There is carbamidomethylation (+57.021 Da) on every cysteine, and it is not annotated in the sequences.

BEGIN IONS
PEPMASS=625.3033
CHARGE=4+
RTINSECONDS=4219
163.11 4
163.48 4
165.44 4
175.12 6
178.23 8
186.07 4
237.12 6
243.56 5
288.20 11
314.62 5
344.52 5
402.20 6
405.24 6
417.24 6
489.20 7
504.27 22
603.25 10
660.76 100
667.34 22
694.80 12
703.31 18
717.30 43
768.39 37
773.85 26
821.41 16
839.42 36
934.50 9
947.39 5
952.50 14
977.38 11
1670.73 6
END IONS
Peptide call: AGGHHSWEDLDDLLLATYSELR (confident, 99%)
Elemental formula: C110H164N30O37
Monoisotopic mass: 2497.1874 Da
Precursor error: -1.3 ppm
Explained intensity: 79%
Cleavages seen: 12 of 21
Precursor neutral mass: 2497.184 Da
Order not shown by the fragments: A1-D9, L10-D11
Identified fragments: y1 = 175.12 | y2 = 288.20 | y3 = 417.24 | b9(2+) = 489.20 | y4 = 504.27 | b11(2+) = 603.25 | b12(2+) = 660.76 | y5 = 667.34 | b13(2+) = 717.30 | y6 = 768.39 | b14(2+) = 773.85 | y7-18 = 821.41 | y7 = 839.42 | y8-18 = 934.50 | y8 = 952.50 | b9 = 977.38

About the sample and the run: This one is from Mycolicibacterium smegmatis. Experimental condition: material: cells; genotype: CarD-FLAG; treatment: anhydrotetracycline induction; dose: 1 ng/mL anhydrotetracycline; time: exponential phase (6 h); medium: Middlebrook 7H9 with 0.2% glycerol and 0.05% Tween 80; extract: anti-FLAG immunoprecipitation eluate. Proteolysis: trypsin. Setup: Orbitrap Fusion Lumos, HCD.